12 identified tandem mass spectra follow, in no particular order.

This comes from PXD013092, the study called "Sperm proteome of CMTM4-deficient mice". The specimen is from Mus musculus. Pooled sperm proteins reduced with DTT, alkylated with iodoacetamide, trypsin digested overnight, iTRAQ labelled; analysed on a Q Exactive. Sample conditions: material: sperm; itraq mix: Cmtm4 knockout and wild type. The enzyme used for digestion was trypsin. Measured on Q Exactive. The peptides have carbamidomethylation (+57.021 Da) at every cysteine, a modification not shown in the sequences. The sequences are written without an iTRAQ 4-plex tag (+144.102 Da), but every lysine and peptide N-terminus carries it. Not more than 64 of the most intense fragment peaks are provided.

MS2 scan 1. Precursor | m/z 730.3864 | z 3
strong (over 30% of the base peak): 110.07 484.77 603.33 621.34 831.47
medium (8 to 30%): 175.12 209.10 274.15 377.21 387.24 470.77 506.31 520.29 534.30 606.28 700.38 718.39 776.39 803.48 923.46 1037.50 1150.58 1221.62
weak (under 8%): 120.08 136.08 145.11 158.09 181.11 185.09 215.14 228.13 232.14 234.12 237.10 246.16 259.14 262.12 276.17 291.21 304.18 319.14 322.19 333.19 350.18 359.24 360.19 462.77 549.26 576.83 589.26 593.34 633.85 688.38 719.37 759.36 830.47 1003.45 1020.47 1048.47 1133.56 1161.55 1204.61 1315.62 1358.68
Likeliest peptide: ELFSPLHALNFGIGGDTTR, probability 99%
Elemental formula: C96[13C]3H153N26[15N]O29
Calculated mass: 2188.1399 Da
Bonds covered: 17 of 18
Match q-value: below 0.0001
Annotated peaks: Imm-H (110.07), Imm-F (120.08), tag ion (145.11), y1-NH3 (158.09), y1 (175.12), internal-HA-CO (181.11), internal-SP (185.09), internal-HA (209.10), internal-LN (228.13), internal-NF-CO (234.12), a1 (246.16), y2-NH3 (259.14), internal-NF (262.12), b1 (274.15), y2 (276.17), internal-NFG (319.14), internal-LHA (322.19), a2 (359.24), y7++ (360.19), y3 (377.21), b2 (387.24), b7++ (484.77), a3 (506.31), b8++ (520.29), b3 (534.30), y5 (549.26), b9++ (576.83), y6-NH3 (589.26), a4 (593.34), b4-H2O (603.33), y6 (606.28), b4 (621.34), b10++ (633.85), b5-H2O (700.38), b5 (718.39), y7 (719.37), y8-NH3 (759.36), y8 (776.39), a6 (803.48), b6 (831.47), y9 (923.46), y10-NH3 (1020.47), y10 (1037.50), y11-NH3 (1133.56), y11 (1150.58), y12 (1221.62), y13 (1358.68)

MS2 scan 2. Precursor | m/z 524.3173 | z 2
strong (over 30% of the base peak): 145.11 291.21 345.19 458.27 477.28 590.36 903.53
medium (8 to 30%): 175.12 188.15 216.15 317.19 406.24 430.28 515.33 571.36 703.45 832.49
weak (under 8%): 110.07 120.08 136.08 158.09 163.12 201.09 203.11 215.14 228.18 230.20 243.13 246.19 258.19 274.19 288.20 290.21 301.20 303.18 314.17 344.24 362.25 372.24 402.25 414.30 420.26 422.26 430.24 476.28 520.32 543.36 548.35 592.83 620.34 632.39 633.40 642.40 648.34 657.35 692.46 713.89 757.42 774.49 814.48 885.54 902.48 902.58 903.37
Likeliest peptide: AEIIADK, probability 99%
Elemental formula: C41[13C]6H82N10[15N]2O14
Calculated mass: 1046.6215 Da
Bonds covered: 6 of 6
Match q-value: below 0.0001
Annotated peaks: tag ion (145.11), a1 (188.15), internal-EI-CO (215.14), b1 (216.15), internal-EI (243.13), y1-NH3 (274.19), y1 (291.21), a2 (317.19), b2 (345.19), y2 (406.24), a3 (430.28), b3 (458.27), y3 (477.28), a4 (543.36), b4 (571.36), y4 (590.36), b5 (642.40), y5 (703.45), b6 (757.42), y6-H2O (814.48), y6 (832.49)

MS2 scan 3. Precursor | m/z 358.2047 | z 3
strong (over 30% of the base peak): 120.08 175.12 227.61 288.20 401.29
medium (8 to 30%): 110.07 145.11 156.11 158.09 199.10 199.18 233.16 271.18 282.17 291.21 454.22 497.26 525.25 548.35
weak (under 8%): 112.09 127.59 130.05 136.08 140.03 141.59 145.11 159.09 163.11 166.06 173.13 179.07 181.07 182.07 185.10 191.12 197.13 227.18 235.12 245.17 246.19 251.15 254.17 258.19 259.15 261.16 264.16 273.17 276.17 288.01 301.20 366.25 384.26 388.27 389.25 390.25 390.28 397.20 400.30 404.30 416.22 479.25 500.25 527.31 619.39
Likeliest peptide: HDGAFLIR, probability 99%
Elemental formula: C46[13C]3H77N14[15N]O12
Calculated mass: 1071.5947 Da
Bonds covered: 7 of 7
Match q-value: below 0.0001
Annotated peaks: Imm-H (110.07), Imm-R-NH3 (112.09), Imm-F (120.08), b1++ (141.59), tag ion (145.11), y1-NH3 (158.09), y1 (175.12), b2++ (199.10), internal-LI-CO (199.18), internal-LI (227.18), b3++ (227.61), internal-FL-CO (233.16), a1 (254.17), internal-FL (261.16), y2-NH3 (271.18), b1 (282.17), y2 (288.20), y3-NH3 (384.26), b2 (397.20), y3 (401.29), b3 (454.22), a4 (497.26), b4 (525.25), y4 (548.35), y5 (619.39)

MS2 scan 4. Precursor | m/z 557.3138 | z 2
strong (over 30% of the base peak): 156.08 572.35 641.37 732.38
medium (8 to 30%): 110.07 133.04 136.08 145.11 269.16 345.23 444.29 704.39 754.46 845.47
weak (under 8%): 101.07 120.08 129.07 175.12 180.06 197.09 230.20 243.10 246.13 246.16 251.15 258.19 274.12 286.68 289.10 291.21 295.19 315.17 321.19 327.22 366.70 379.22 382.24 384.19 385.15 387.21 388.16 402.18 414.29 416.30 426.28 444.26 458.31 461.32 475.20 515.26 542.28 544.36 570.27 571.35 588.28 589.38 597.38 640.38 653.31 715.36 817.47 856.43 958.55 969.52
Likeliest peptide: LSVQCLLH, probability 99%
Elemental formula: C46[13C]3H84N13[15N]O13S
Calculated mass: 1112.6134 Da
Bonds covered: 7 of 7
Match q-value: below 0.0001
Annotated peaks: Imm-Q (101.07), Imm-H (110.07), Imm-C(cam) (133.04), tag ion (145.11), y1 (156.08), a1 (230.20), internal-CL-CO (246.13), y2-H2O (251.15), b1 (258.19), y2 (269.16), internal-CL (274.12), internal-QC (289.10), internal-SVQ (315.17), b2-H2O (327.22), b2 (345.23), y3 (382.24), internal-CLL (387.21), internal-VQC (388.16), internal-QCL (402.18), a3 (416.30), b3-H2O (426.28), b3 (444.29), internal-SVQC (475.20), internal-QCLL (515.26), y4 (542.28), a4 (544.36), b4 (572.35), y5-NH3 (653.31), a5 (704.39), b5-NH3 (715.36), b5 (732.38), a6 (817.47), b6 (845.47), y7 (856.43), b7 (958.55)

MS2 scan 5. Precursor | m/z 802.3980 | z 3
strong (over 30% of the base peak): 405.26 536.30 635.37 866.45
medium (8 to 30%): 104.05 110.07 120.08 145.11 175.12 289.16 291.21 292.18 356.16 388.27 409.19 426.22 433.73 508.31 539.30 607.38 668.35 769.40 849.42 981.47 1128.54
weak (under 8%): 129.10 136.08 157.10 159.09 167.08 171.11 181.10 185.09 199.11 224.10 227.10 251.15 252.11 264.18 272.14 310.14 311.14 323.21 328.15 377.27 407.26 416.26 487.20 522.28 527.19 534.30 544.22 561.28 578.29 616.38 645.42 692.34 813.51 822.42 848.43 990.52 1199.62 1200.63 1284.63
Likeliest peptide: FIMVPSGNMGVFDPTEIHNR, probability 99%
Elemental formula: C104[13C]3H165N28[15N]O30S2
Calculated mass: 2404.1790 Da
Bonds covered: 15 of 19
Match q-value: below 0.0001
Annotated peaks: Imm-M (104.05), Imm-H (110.07), Imm-F (120.08), internal-GV-CO (129.10), tag ion (145.11), internal-GV (157.10), internal-PS-H2O (167.08), internal-PT-CO (171.11), y1 (175.12), internal-PT-H2O (181.10), internal-PS (185.09), internal-PT (199.11), internal-IH (251.15), internal-HN (252.11), a1 (264.18), y2-NH3 (272.14), y2 (289.16), b1 (292.18), internal-PSGN (356.16), a2 (377.27), b2 (405.26), y3-NH3 (409.19), y3 (426.22), y7++ (433.73), internal-PSGNM (487.20), a3 (508.31), y4-NH3 (522.28), b3 (536.30), y4 (539.30), internal-PSGNMG (544.22), internal-PTEIH (578.29), a4 (607.38), b4 (635.37), y5 (668.35), internal-PTEIHN (692.34), y6 (769.40), y7-H2O (848.43), y7-NH3 (849.42), y7 (866.45), y8 (981.47), b8 (990.52), y9 (1128.54), y11 (1284.63)

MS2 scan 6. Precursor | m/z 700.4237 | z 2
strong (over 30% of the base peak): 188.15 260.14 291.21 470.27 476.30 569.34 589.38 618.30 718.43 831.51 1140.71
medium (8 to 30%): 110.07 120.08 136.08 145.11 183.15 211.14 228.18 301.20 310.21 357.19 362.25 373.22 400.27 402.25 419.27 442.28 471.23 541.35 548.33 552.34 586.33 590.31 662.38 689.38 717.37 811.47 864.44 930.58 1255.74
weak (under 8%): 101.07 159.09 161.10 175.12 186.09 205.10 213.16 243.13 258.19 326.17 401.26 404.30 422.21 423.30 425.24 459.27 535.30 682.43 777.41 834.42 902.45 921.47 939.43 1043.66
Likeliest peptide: DPLVIELGQK, probability 99%
Elemental formula: C58[13C]6H110N14[15N]2O18
Calculated mass: 1398.8326 Da
Bonds covered: 9 of 9
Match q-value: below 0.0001
Annotated peaks: Imm-Q (101.07), tag ion (145.11), internal-PL-CO (183.15), internal-GQ (186.09), internal-PL (211.14), internal-LV (213.16), internal-IE (243.13), b1 (260.14), y1 (291.21), internal-PLV (310.21), b2 (357.19), y2-H2O (401.26), y2-NH3 (402.25), y2 (419.27), internal-PLVI (423.30), a3 (442.28), y3-NH3 (459.27), b3 (470.27), y3 (476.30), a4 (541.35), internal-PLVIE (552.34), b4 (569.34), y4 (589.38), b5 (682.43), y5 (718.43), b6 (811.47), y6 (831.51), y7 (930.58), y8 (1043.66), y9 (1140.71)

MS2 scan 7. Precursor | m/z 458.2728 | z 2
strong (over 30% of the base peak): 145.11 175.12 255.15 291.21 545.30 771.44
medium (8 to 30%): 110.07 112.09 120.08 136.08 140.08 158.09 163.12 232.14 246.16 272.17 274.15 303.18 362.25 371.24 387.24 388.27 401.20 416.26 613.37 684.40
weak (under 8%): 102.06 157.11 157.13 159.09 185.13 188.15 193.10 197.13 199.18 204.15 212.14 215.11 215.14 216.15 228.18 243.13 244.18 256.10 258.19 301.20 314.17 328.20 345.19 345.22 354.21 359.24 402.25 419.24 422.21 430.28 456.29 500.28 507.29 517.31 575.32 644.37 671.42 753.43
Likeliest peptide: SALEVPR, probability 99%
Elemental formula: C37[13C]3H70N11[15N]O12
Calculated mass: 914.5307 Da
Bonds covered: 6 of 6
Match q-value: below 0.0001
Annotated peaks: Imm-E (102.06), Imm-R-NH3 (112.09), tag ion (145.11), y1-H2O (157.11), y1-NH3 (158.09), y1 (175.12), a1 (204.15), b1 (232.14), y2-NH3 (255.15), y2 (272.17), b2 (303.18), internal-ALE (314.17), y3-NH3 (354.21), y3 (371.24), a3 (388.27), b3 (416.26), y4 (500.28), a4 (517.31), b4 (545.30), y5 (613.37), b5 (644.37), y6 (684.40)

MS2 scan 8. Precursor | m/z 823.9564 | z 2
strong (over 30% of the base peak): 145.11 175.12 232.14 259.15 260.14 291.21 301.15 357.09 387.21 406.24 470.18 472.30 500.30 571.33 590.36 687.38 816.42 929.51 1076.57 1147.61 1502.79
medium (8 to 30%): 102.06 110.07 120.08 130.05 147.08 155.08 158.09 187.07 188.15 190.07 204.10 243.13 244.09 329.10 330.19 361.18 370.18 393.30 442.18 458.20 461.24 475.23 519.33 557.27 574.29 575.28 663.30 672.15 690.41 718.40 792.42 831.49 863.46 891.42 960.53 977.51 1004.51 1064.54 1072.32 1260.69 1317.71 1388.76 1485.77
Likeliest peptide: NAGLAFIELVNEGR, probability 99%
Elemental formula: C70[13C]3H119N20[15N]O22
Calculated mass: 1645.8910 Da
Bonds covered: 13 of 13
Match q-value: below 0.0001
Annotated peaks: Imm-E (102.06), Imm-F (120.08), tag ion (145.11), y1-NH3 (158.09), y1 (175.12), internal-EG (187.07), y2 (232.14), internal-IE (243.13), internal-NE (244.09), b1 (259.15), b2 (330.19), y3 (361.18), b3-NH3 (370.18), b3 (387.21), y4-NH3 (458.20), internal-AFIE (461.24), a4 (472.30), y4 (475.23), b4 (500.30), y5-NH3 (557.27), b5 (571.33), y5 (574.29), y6 (687.38), a6 (690.41), b6 (718.40), y7 (816.42), b7 (831.49), y8 (929.51), b8 (960.53), y9 (1076.57), y10 (1147.61), y11 (1260.69), y12 (1317.71), y13 (1388.76)

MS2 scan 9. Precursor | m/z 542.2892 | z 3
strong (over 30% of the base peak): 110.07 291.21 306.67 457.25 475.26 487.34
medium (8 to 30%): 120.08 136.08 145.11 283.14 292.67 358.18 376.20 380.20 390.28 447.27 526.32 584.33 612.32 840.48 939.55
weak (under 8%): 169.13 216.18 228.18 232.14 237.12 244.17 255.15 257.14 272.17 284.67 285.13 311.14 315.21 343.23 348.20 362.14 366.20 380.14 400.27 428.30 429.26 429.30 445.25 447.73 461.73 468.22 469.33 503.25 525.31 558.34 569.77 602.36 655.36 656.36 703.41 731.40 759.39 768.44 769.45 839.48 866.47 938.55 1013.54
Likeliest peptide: SGSVHFYTDPVK, probability 99%
Elemental formula: C69[13C]6H113N17[15N]2O21
Calculated mass: 1623.8500 Da
Bonds covered: 10 of 11
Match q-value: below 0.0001
Annotated peaks: Imm-H (110.07), Imm-F (120.08), Imm-Y (136.08), tag ion (145.11), b1 (232.14), y3++ (244.17), internal-HF-CO (257.14), internal-FY-CO (283.14), internal-HF (285.13), y1 (291.21), b5++ (306.67), internal-FY (311.14), a3 (348.20), b3-H2O (358.18), internal-YTD-H2O (362.14), b3 (376.20), internal-YTD (380.14), b6++ (380.20), y2 (390.28), a4 (447.27), b4-H2O (457.25), b7++ (461.73), y3-H2O (469.33), b4 (475.26), y3 (487.34), b8-H2O++ (503.25), b9++ (569.77), a5 (584.33), y4 (602.36), b5 (612.32), y5 (703.41), a6 (731.40), b6 (759.39), y6 (866.47), y7 (1013.54)

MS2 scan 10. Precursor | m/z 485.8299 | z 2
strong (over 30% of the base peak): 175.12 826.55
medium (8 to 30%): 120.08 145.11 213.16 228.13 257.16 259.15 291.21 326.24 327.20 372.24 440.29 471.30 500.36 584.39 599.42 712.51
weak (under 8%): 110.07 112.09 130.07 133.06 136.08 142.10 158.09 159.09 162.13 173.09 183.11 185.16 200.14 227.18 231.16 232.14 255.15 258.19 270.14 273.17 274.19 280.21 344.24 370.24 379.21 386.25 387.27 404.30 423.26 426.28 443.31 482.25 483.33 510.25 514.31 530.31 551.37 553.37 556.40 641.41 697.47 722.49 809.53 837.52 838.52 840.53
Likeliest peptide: NLVLLVR, probability 99%
Elemental formula: C42[13C]3H83N12[15N]O10
Calculated mass: 969.6457 Da
Bonds covered: 6 of 6
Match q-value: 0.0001
Annotated peaks: Imm-R-NH3 (112.09), tag ion (145.11), y1-NH3 (158.09), y1 (175.12), internal-LV-CO (185.16), internal-LV (213.16), internal-LL (227.18), a1 (231.16), y2-NH3 (257.16), b1 (259.15), y2 (274.19), internal-LVL (326.24), a2 (344.24), y3-NH3 (370.24), b2 (372.24), y3 (387.27), a3 (443.31), b3 (471.30), y4-NH3 (483.33), y4 (500.36), a4 (556.40), b4 (584.39), y5 (599.42), b5 (697.47), y6 (712.51)

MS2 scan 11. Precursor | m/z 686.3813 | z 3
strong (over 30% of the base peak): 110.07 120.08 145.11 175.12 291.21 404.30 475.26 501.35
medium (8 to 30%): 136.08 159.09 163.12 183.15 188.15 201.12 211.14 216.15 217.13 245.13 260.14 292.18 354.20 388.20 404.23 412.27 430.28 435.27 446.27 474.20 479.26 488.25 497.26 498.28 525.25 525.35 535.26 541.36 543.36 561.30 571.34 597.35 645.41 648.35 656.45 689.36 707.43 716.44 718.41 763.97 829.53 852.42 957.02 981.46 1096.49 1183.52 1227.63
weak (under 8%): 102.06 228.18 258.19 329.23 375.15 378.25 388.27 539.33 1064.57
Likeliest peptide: DIDVVRDPVEEELLK, probability 90%
Elemental formula: C85[13C]6H153N21[15N]2O30
Calculated mass: 2056.1296 Da
Bonds covered: 5 of 14
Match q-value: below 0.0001
Annotated peaks: Imm-E (102.06), tag ion (145.11), b1 (260.14), y1 (291.21), y2 (404.30), b7++ (479.26), b3 (488.25)

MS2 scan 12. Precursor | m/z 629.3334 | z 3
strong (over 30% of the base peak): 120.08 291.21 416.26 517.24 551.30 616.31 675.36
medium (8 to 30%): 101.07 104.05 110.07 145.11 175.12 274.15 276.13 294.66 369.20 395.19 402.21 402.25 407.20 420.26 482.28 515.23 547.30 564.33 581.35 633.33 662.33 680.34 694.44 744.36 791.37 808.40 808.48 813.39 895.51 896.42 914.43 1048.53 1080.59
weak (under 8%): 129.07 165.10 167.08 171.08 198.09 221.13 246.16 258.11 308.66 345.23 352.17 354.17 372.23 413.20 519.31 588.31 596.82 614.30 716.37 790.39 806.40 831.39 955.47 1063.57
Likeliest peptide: VTAMQMGQSNLVLGHR, probability 99%
Elemental formula: C76[13C]3H136N25[15N]O23S2
Calculated mass: 1884.9784 Da
Bonds covered: 12 of 15
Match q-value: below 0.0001
Annotated peaks: Imm-Q (101.07), Imm-M (104.05), Imm-H (110.07), tag ion (145.11), y1 (175.12), b2 (345.23), y3-NH3 (352.17), y3 (369.20), b3 (416.26), y4 (482.28), a4 (519.31), b4 (547.30), y5-NH3 (564.33), y5 (581.35), b5 (675.36), y6 (694.44), b6 (806.40), y7 (808.48), y8 (895.51), y10-NH3 (1063.57), y10 (1080.59)